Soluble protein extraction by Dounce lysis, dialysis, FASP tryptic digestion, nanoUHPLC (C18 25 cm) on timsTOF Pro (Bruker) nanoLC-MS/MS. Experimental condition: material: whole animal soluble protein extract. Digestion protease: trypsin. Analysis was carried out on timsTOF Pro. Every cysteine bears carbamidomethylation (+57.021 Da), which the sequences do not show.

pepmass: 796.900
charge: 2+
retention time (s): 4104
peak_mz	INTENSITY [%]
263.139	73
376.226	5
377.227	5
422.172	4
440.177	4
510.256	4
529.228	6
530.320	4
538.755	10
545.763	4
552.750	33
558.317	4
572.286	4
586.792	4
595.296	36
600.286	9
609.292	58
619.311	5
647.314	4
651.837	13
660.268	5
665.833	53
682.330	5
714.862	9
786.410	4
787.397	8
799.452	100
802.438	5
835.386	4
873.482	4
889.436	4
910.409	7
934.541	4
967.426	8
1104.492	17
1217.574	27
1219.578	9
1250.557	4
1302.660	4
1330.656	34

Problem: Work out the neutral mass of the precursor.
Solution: Take the m/z, subtract 1.00728, multiply what remains by 2, and you get 1591.785 Da.

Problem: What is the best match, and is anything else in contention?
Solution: GPSSEAMHLGHLIPF
Chance of being right: 98%

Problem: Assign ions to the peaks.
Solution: 263.139 is y2; 376.226 is y3; 440.177 is b5-H2O; 529.228 is b6; 552.750 is b11++; 600.286 is b12-H2O++; 609.292 is b12++; 660.268 is b7; 665.833 is b13++; 910.409 is b9; 967.426 is b10; 1104.492 is b11; 1217.574 is b12; 1302.660 is a13; 1330.656 is b13

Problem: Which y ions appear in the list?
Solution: y2 and y3.

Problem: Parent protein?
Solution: tryptophan--tRNA ligase (EDS130_LOCUS30602, A0A815DHG5, Adineta ricciae), residues 154 to 168 (not unique: other genes encoding it, 13).

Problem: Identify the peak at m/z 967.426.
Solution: Peak m/z 967.426 -> b10: the first 10 residues (GPSSEAMHLG), charge 1+.